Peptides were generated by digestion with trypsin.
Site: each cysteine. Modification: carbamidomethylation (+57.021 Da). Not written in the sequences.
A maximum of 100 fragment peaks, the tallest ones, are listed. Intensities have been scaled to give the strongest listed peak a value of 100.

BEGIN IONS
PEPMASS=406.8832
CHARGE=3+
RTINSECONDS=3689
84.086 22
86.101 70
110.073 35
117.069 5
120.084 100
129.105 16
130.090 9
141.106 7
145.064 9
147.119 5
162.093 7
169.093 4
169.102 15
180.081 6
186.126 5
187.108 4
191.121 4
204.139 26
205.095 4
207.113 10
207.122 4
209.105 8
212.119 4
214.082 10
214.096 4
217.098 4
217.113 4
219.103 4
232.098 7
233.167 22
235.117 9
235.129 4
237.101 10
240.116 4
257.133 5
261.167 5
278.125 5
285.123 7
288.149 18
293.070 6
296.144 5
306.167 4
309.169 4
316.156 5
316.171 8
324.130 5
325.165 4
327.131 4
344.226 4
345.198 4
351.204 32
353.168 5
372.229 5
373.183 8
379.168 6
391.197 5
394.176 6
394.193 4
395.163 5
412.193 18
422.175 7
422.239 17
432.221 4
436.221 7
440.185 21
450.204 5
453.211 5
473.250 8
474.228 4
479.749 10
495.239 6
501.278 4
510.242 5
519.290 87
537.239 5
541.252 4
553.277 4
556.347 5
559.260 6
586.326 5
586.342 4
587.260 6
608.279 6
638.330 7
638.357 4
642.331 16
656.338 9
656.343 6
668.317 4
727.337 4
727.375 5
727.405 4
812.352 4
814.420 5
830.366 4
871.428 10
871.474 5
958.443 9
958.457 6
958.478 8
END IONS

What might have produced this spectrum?
IFSGSAHPAFGK
Assignment confidence: confident, 99%

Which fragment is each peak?
519.290 is y5 | 110.073 is H immonium | 351.204 is y3 | 233.167 is a2 | 422.239 is y4 | 871.428 is y9 | 479.749 is y10++ | 958.478 is y10 | 373.183 is int PAFG | 436.221 is y9++ | 656.343 is y6 | 814.420 is y8 | 727.375 is y7 | 474.228 is b5-H2O | 187.108 is y2-NH3 | 553.277 is y11++

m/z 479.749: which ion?
The identity of the m/z 479.749 peak is y10++: the last 10 residues (SGSAHPAFGK), charge 2+.